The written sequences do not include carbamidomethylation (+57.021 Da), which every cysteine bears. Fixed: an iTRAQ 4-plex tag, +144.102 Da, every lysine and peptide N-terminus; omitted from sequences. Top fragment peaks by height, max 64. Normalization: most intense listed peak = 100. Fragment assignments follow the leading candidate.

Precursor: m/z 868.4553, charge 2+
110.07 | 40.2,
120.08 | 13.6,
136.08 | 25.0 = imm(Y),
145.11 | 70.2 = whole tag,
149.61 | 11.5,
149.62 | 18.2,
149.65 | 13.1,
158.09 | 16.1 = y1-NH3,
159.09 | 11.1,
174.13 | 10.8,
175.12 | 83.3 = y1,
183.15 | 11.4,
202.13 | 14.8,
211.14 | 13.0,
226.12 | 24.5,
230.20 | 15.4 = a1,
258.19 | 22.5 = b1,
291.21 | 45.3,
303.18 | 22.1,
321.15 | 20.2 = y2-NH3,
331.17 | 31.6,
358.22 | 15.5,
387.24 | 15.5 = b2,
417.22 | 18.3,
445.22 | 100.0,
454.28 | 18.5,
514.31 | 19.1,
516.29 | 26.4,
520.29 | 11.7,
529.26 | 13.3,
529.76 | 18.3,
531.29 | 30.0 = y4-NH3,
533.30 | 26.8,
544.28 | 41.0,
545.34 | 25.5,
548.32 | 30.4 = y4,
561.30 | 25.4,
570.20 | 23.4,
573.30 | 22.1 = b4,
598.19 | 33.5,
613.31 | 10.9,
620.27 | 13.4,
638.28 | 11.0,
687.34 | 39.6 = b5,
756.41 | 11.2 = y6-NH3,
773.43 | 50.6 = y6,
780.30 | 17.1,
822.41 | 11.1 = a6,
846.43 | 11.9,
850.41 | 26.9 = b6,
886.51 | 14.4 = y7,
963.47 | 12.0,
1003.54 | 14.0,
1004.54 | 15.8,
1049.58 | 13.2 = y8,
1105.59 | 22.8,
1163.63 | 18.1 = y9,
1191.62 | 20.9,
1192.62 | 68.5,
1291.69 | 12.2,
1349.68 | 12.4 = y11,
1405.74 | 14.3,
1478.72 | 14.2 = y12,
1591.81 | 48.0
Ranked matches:
- IEGENYLPQPIYR (prob. 0.99)
Modifications: only the fixed ones; Theoretical neutral mass: 1734.9063 Da; Error: -5.9 ppm; Intensity explained: 36%; Source protein: Thioredoxin reductase-like selenoprotein T (Selenot, P62342); Observed mass: 1734.896 Da; Stretches of unproven order: G3-E4, P8-Q9, P10-Y12

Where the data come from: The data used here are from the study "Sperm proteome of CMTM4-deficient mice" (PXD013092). Species sampled: Mus musculus. Experimental condition: material: sperm; itraq mix: Cmtm4 knockout and wild type. The proteins had been digested by trypsin. For these measurements the instrument was Q Exactive.